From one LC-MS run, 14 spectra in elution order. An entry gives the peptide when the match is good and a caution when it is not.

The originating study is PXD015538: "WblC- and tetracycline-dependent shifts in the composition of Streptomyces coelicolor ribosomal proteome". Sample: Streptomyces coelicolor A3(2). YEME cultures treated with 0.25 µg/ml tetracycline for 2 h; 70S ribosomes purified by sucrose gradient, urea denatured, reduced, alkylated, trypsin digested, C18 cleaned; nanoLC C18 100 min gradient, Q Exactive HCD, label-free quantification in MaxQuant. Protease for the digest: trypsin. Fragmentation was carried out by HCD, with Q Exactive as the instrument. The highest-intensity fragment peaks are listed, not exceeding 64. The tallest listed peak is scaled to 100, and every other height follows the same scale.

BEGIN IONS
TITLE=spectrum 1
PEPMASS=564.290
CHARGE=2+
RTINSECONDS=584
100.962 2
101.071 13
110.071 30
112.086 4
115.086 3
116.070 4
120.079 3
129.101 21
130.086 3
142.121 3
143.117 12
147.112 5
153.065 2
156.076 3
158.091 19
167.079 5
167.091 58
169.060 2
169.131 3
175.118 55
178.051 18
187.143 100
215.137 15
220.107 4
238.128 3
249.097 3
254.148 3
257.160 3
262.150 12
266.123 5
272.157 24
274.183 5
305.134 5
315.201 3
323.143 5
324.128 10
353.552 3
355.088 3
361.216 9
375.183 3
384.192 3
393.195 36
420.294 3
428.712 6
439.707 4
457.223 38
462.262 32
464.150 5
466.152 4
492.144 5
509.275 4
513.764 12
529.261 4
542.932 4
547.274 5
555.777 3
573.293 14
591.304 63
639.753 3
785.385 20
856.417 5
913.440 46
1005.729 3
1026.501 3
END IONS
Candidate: TLGAH[Carbamidomethyl]ETSVR
Match probability: 75%
Competing matches: none in contention
Measured neutral mass: 1126.565 Da
Peaks accounted for: 110.071 Imm-H; 112.086 Imm-R-NH3; 158.091 y1-NH3; 175.118 y1; 187.143 a2; 215.137 b2; 238.128 internal AH[Carbamidomethyl]-CO; 254.148 b3-H2O; 257.160 y2-NH3; 266.123 internal AH[Carbamidomethyl]; 272.157 b3; 274.183 y2; 323.143 internal GAH[Carbamidomethyl]; 324.128 internal H[Carbamidomethyl]E; 361.216 y3; 375.183 b7-H2O 2+; 384.192 y6-H2O 2+; 393.195 y6 2+; 428.712 y7 2+; 457.223 y8 2+; 462.262 y4; 513.764 y9 2+; 555.777 precursor-NH3 2+; 573.293 y5-H2O; 591.304 y5; 785.385 y6; 856.417 y7; 913.440 y8

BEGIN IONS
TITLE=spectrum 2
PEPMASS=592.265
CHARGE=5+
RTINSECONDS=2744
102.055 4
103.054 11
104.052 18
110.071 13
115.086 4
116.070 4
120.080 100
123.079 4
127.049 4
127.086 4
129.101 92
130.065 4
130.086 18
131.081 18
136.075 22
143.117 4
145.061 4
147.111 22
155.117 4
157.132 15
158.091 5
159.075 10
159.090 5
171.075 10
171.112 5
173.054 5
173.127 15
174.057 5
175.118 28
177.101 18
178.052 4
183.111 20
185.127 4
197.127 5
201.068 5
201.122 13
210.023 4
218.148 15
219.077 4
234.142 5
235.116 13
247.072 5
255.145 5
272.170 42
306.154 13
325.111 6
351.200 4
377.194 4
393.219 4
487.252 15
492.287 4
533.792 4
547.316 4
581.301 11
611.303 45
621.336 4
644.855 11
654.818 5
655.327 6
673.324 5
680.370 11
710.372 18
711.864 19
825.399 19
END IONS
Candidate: MDGSTVGFTDDDGKGEYDIKDVPHAMR with an M+1 precursor
Match probability: 90%
Competing matches: none in contention
Modifications: none | Molecular formula: C124H190N34O46S2 | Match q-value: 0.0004 | Species: Streptomyces coelicolor | Measured neutral mass: 2956.289 Da (M+1 peak)
Peaks accounted for: 102.055 Imm-E; 104.052 Imm-M; 110.071 Imm-H; 120.080 Imm-F; 136.075 Imm-Y; 158.091 y1-NH3; 175.118 y1; 219.077 a2; 247.072 b2; 306.154 y2; 377.194 y3; 533.792 y9 2+; 611.303 y5; 710.372 y6; 825.399 y7

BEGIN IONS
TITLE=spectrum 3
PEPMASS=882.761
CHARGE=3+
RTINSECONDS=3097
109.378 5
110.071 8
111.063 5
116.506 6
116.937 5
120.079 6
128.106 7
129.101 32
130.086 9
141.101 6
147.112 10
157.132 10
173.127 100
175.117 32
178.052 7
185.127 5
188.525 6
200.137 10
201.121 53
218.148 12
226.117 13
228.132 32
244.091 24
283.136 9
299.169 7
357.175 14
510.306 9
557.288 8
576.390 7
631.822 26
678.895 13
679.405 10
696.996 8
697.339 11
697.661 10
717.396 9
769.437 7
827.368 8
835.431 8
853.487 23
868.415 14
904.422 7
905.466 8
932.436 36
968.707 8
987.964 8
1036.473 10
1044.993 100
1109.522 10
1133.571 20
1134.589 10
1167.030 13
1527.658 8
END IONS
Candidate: SILNEPQGASAAEDSYENELPVRR with an M+1 precursor
Match probability: 90%
Competing matches: none in contention
Modifications: none | Molecular formula: C111H177N33O42 | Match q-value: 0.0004 | Species: Streptomyces coelicolor | Measured neutral mass: 2645.261 Da (M+1 peak)
Peaks accounted for: 173.127 a2; 175.117 y1; 200.137 internal LN-CO; 201.121 b2; 226.117 internal PQ; 228.132 internal LN; 244.091 internal NE; 283.136 internal PQG; 357.175 internal LNE; 510.306 y4-NH3; 557.288 b5; 631.822 y10 2+; 868.415 y15 2+; 932.436 y17 2+; 1036.473 y19-NH3 2+; 1044.993 y19 2+; 1109.522 y20 2+

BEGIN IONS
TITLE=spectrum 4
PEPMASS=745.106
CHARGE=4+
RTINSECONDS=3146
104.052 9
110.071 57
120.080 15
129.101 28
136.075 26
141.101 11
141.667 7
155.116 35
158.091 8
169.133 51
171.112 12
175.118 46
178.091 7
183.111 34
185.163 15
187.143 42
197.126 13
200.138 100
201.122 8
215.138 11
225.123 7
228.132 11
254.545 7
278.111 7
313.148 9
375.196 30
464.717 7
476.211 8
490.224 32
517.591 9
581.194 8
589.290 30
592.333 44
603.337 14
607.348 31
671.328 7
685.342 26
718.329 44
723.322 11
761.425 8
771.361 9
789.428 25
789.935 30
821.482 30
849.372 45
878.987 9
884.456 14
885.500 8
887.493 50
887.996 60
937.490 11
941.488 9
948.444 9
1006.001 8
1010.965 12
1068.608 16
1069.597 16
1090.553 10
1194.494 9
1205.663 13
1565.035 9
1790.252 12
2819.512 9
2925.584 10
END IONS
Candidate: DGRAIEEIGKYHPTYNPSVMEVDAER with an M+1 precursor
Match probability: 85%
Competing matches: none in contention
Modifications: none | Molecular formula: C128H198N36O44S | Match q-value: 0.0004 | Species: Streptomyces coelicolor | Measured neutral mass: 2976.395 Da (M+1 peak)
Peaks accounted for: 104.052 Imm-M; 110.071 Imm-H; 136.075 Imm-Y; 158.091 y1-NH3; 175.118 y1; 313.148 b6-NH3 2+; 375.196 y3; 476.211 internal PTYN; 490.224 y4; 589.290 y5; 685.342 b12 2+; 718.329 y6; 771.361 b7; 849.372 y7; 948.444 y8

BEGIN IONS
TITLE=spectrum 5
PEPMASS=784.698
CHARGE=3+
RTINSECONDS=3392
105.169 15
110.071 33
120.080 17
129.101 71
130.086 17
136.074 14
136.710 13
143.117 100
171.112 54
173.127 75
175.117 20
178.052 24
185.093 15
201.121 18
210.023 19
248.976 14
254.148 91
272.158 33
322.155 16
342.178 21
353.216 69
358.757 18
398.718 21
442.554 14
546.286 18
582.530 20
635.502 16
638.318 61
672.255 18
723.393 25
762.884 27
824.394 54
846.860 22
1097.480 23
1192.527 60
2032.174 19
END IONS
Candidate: GITVNSSSGQEVAC[Carbamidomethyl]HWFSTQR with an M+1 precursor
Match probability: 90%
Competing matches: none in contention
Modifications: carbamidomethylation on C14 | Molecular formula: C99H151N31O34S | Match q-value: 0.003 | Species: Streptomyces coelicolor | Measured neutral mass: 2351.072 Da (M+1 peak)
Peaks accounted for: 110.071 Imm-H; 120.080 Imm-F; 143.117 a2; 171.112 b2; 173.127 internal TV-CO; 175.117 y1; 201.121 internal TV; 254.148 b3-H2O; 272.158 b3; 353.216 b4-H2O; 638.318 y5; 824.394 y6; 846.860 y14 2+; 1192.527 y9

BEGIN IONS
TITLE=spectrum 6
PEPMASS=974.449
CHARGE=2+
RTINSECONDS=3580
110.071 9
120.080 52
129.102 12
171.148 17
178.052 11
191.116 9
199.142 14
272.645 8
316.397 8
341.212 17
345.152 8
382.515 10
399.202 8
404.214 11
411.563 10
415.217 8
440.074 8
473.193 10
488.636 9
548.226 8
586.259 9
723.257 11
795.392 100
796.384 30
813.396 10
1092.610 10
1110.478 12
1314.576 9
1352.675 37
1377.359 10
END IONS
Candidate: VVESFAGFTDEPTYADAK with an M+1 precursor
Match probability: 85%
Competing matches: none in contention
Modifications: none | Molecular formula: C88H127N19O31 | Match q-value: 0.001 | Species: Streptomyces coelicolor | Measured neutral mass: 1946.883 Da (M+1 peak)
Peaks accounted for: 120.080 Imm-F; 129.102 y1-H2O; 171.148 a2; 199.142 b2; 404.214 y4; 415.217 b4; 1110.478 y10; 1314.576 y12

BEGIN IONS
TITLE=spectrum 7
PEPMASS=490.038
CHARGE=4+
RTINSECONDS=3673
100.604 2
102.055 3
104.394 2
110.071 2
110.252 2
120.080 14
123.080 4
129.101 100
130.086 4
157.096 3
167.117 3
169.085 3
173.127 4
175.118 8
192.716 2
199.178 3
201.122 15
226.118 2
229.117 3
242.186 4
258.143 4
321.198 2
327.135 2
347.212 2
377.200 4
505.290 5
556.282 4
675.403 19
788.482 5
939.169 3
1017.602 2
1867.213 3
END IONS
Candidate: GVLKVNETVDIIGIKTEK with an M+1 precursor
Match probability: 90%
Competing matches: none in contention
Modifications: none | Molecular formula: C87H154N22O28 | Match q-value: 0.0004 | Species: Streptomyces coelicolor | Measured neutral mass: 1956.123 Da (M+1 peak)
Peaks accounted for: 102.055 Imm-E; 129.101 a2; 130.086 y1-NH3; 157.096 b2; 173.127 internal TV-CO; 201.122 internal TV; 229.117 internal DI; 242.186 a3; 258.143 y2-H2O; 377.200 y3; 505.290 y4; 675.403 y6; 788.482 y7

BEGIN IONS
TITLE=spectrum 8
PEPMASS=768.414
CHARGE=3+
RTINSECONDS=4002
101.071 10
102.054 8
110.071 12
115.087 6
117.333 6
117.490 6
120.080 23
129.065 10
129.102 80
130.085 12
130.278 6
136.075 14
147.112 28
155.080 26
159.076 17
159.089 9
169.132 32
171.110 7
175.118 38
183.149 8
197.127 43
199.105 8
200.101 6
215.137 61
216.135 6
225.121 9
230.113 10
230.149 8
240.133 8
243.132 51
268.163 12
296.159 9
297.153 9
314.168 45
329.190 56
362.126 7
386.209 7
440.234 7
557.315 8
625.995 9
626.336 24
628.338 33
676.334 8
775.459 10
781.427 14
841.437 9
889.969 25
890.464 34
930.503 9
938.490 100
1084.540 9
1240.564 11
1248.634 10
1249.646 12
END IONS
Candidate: ELALPPVSVRPAETVDAVEPGR with an M+1 precursor
Match probability: 90%
Competing matches: none in contention
Modifications: none | Molecular formula: C101H168N28O33 | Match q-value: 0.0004 | Species: Streptomyces coelicolor | Measured neutral mass: 2302.220 Da (M+1 peak)
Peaks accounted for: 102.054 a1; 155.080 internal PG; 169.132 internal PV-CO; 171.110 internal AV; 175.118 y1; 197.127 internal PV; 215.137 a2; 225.121 b2-H2O; 243.132 b2; 296.159 b3-H2O; 314.168 b3; 329.190 y3; 628.338 y6; 841.437 y16 2+; 889.969 y17 2+; 890.464 y17 2+ iso1; 938.490 y18 2+

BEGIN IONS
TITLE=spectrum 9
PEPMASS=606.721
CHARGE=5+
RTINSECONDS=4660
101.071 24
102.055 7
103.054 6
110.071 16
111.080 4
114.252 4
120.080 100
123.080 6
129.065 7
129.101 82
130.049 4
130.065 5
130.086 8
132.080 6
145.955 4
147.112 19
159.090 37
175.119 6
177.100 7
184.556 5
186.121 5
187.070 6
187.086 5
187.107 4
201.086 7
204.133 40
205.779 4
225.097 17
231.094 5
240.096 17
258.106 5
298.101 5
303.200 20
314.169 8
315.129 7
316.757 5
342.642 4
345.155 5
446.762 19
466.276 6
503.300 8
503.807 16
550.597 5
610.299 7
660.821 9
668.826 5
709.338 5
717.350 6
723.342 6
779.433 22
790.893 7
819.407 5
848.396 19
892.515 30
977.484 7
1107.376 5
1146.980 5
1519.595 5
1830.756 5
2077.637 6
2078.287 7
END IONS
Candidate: IKSHIAEILQQEGFITGWKTEDAEVGK with an M+2 precursor
Match probability: 90%
Competing matches: none in contention
Modifications: none | Molecular formula: C136H215N35O43 | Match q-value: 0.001 | Species: Streptomyces coelicolor | Measured neutral mass: 3028.569 Da (M+2 peak)
Peaks accounted for: 101.071 Imm-Q; 102.055 Imm-E; 110.071 Imm-H; 120.080 Imm-F; 129.101 y1-H2O; 130.086 y1-NH3; 147.112 y1; 159.090 Imm-W; 186.121 y2-H2O; 187.070 internal EG; 187.107 y2-NH3; 201.086 internal AE; 204.133 y2; 225.097 internal SH; 231.094 internal TE; 240.096 internal QE-H2O; 258.106 internal QE; 303.200 y3; 314.169 internal IAE; 315.129 internal QEG; 345.155 internal TGW; 446.762 b8 2+; 466.276 b4; 503.300 b9 2+; 610.299 y11 2+; 660.821 y12 2+; 717.350 y13 2+; 779.433 b7; 790.893 y14 2+; 819.407 y15 2+; 848.396 y8; 892.515 b8

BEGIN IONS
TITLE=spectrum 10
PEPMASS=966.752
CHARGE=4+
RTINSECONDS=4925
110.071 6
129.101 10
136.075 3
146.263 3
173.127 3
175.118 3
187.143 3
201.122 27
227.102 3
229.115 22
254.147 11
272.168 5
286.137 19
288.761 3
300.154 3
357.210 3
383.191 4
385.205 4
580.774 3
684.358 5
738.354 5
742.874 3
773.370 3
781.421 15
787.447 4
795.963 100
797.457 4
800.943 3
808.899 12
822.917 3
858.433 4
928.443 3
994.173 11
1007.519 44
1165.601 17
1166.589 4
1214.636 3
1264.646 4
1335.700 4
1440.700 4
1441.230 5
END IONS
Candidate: DLGVDLATVVPSGPDGIITREDVHAAVSAPEPAQAAAPR with an M+1 precursor
Match probability: 90%
Competing matches: none in contention
Modifications: none | Molecular formula: C167H272N48O57 | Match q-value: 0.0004 | Species: Streptomyces coelicolor | Measured neutral mass: 3862.979 Da (M+1 peak)
Peaks accounted for: 110.071 Imm-H; 175.118 y1; 201.122 a2; 227.102 internal PE; 229.115 b2; 272.168 y2; 286.137 b3; 300.154 internal DLA; 357.210 a4; 383.191 internal PDGI; 385.205 b4; 684.358 b7; 781.421 y8; 1007.519 y10; 1165.601 y12; 1264.646 y13; 1335.700 y14; 1440.700 y29 2+

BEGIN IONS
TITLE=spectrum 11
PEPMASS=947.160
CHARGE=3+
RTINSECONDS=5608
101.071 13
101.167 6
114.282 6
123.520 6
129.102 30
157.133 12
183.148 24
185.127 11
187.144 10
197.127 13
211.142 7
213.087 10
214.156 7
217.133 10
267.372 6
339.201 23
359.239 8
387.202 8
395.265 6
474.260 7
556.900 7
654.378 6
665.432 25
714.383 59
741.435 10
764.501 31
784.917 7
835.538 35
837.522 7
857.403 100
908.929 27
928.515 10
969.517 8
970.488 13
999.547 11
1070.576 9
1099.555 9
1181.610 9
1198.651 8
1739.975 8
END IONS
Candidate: MLAALGDQGVTEPFPIQAATLPNSLAGR with an M+1 precursor
Match probability: 90%
Competing matches: none in contention
Modifications: none | Molecular formula: C125H204N34O39S | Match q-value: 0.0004 | Species: Streptomyces coelicolor | Measured neutral mass: 2838.458 Da (M+1 peak)
Peaks accounted for: 101.071 Imm-Q; 217.133 a2; 339.201 internal PIQ; 387.202 b4; 714.383 y7; 857.403 b9; 928.515 y9; 999.547 y10; 1070.576 y11; 1181.610 y12-NH3; 1198.651 y12

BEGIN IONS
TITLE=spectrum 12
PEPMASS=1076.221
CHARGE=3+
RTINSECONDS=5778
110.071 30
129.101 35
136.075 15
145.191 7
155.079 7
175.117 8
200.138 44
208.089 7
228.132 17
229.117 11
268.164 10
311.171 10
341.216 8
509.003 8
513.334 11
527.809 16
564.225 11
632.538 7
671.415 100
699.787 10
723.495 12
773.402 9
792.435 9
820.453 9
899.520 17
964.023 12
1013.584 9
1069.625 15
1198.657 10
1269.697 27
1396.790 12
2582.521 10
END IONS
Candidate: NLTVGHGLNAATGEYVDMIAEGIIDPAKVTR with an M+1 precursor
Match probability: 90%
Competing matches: none in contention
Modifications: none | Molecular formula: C140H229N39O46S | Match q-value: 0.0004 | Species: Streptomyces coelicolor | Measured neutral mass: 3225.641 Da (M+1 peak)
Peaks accounted for: 110.071 Imm-H; 136.075 Imm-Y; 175.117 y1; 200.138 a2; 228.132 b2; 229.117 internal ID; 311.171 b3-H2O; 671.415 y6; 792.435 b8; 899.520 y8; 1069.625 y10; 1198.657 y11; 1269.697 y12

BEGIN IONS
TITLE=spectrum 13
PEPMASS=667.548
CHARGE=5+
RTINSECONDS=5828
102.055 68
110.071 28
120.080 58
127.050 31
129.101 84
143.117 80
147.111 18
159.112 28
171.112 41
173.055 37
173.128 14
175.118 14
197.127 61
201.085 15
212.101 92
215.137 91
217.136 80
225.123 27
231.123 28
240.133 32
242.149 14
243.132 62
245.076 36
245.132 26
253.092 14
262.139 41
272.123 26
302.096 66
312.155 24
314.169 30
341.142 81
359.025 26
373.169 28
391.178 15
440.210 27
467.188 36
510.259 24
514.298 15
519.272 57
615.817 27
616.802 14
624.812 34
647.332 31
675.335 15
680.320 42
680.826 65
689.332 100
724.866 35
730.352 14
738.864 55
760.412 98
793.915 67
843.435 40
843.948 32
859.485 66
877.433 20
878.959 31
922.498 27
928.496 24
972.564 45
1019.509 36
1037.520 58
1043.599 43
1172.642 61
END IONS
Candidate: ELSIKHDVDPNEVVAVGDEIEALVLQKEDK with an M+2 precursor
Match probability: 99%
Competing matches: none in contention
Modifications: none | Molecular formula: C145H239N37O52 | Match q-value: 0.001 | Species: Streptomyces coelicolor | Measured neutral mass: 3332.704 Da (M+2 peak)
Peaks accounted for: 102.055 a1; 110.071 Imm-H; 129.101 y1-H2O; 143.117 internal VA-CO; 147.111 y1; 171.112 internal VA; 173.055 internal GD; 201.085 internal EA; 212.101 internal PN; 215.137 a2; 225.123 b2-H2O; 242.149 internal LQ; 243.132 b2; 245.076 internal DE; 253.092 internal HD; 262.139 y2; 272.123 internal VGD; 302.096 internal GDE; 312.155 b3-H2O; 314.169 internal IEA; 341.142 internal PNE; 373.169 y3-H2O; 391.178 y3; 440.210 internal PNEV; 467.188 internal HDVD; 510.259 b9-H2O 2+; 519.272 y4; 624.812 b11 2+; 647.332 y5; 680.320 b12-H2O 2+; 680.826 b12-NH3 2+; 689.332 b12 2+; 730.352 b13-NH3 2+; 738.864 b13 2+; 760.412 y6; 793.915 y14 2+; 843.435 y15 2+; 859.485 y7; 878.959 y16 2+; 922.498 b8; 928.496 y17 2+; 972.564 y8; 1019.509 b9-H2O; 1037.520 b9; 1043.599 y9; 1172.642 y10

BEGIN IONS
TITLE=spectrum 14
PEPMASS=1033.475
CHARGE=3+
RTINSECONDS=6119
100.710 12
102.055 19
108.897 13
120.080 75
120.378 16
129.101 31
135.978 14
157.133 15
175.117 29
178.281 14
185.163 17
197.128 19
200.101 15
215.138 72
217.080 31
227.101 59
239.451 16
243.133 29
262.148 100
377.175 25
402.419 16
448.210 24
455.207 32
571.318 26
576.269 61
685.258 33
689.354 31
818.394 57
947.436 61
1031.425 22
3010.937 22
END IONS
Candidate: ELPELDDDFAQLASEFDTLEELQADSR with an M+2 precursor
Match probability: 90%
Competing matches: none in contention
Modifications: none | Molecular formula: C133H202N32O53 | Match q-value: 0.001 | Species: Streptomyces coelicolor | Measured neutral mass: 3097.403 Da (M+2 peak)
Peaks accounted for: 102.055 a1; 120.080 Imm-F; 175.117 y1; 200.101 internal AQ; 215.138 a2; 217.080 internal SE; 227.101 internal PE; 243.133 b2; 262.148 y2; 377.175 y3; 448.210 y4; 455.207 internal PELD; 576.269 y5; 685.258 internal PELDDD; 689.354 y6; 818.394 y7; 947.436 y8